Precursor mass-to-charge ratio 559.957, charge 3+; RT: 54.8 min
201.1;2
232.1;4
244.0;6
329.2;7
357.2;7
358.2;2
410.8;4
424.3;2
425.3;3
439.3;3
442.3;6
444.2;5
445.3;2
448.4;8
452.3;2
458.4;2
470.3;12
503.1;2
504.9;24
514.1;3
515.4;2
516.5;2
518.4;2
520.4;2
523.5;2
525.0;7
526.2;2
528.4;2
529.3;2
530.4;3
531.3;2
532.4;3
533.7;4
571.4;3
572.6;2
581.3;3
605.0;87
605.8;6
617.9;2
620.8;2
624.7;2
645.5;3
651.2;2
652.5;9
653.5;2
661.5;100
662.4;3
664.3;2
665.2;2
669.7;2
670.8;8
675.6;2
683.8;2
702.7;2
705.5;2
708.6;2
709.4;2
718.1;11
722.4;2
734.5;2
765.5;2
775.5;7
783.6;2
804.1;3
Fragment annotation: 661.5 = y11++, 605.0 = y10++, 504.9 = y8++, 470.3 = b5, 718.1 = y12++, 652.5 = y11-H2O++ or b7-H2O, 448.4 = y7++, 775.5 = y13++, 357.2 = b4, 244.0 = b3, 444.2 = y4, 232.1 = y2, 571.4 = b6, 581.3 = y5, 783.6 = b8, 765.5 = b8-H2O, 709.4 = y6, 445.3 = y4 13C, 358.2 = b4 13C
Peptide: AGDIITVLE[Carbamidomethyl]QHPDGR
Confidence in the match: 70%
Close rivals: AGDIITVLEQH[Carbamidomethyl]PDGR (5%)
Precursor neutral mass: 1676.849 Da

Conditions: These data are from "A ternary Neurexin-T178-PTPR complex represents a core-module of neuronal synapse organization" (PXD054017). Species in the dataset: Mus musculus and Rattus norvegicus. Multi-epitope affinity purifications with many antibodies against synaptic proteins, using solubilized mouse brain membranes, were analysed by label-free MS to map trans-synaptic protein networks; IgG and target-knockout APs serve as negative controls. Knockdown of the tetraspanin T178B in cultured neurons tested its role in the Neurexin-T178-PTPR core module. Sample details: material: brain membrane fraction; treatment: affinity purification with anti-RTN4R; method: Orbitrap Elite, CID top10. The sample was digested using trypsin. MS2 resolution: low (0.5 m/z tolerance).